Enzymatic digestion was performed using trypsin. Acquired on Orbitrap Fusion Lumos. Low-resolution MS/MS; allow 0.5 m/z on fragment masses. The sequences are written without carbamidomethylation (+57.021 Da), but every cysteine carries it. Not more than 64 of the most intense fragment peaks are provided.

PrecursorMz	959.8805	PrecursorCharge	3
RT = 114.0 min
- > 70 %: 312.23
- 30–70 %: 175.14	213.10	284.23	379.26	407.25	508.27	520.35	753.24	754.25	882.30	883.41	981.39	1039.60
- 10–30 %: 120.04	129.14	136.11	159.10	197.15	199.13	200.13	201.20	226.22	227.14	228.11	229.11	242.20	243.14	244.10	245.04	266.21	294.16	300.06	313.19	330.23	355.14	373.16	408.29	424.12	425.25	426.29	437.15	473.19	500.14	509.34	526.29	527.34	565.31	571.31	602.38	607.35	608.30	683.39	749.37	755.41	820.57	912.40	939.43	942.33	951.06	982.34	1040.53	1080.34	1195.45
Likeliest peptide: ITIRTITLILAWLLGSISYGVQASCK (low, 45%)
Neutral mass: 2876.620 Da
Interpreted peaks:
y1-H2O	129.14
imm(Y)	136.11
imm(W)	159.10
b2-H2O	197.15
y7	749.37
b16^2	883.41
y8	912.40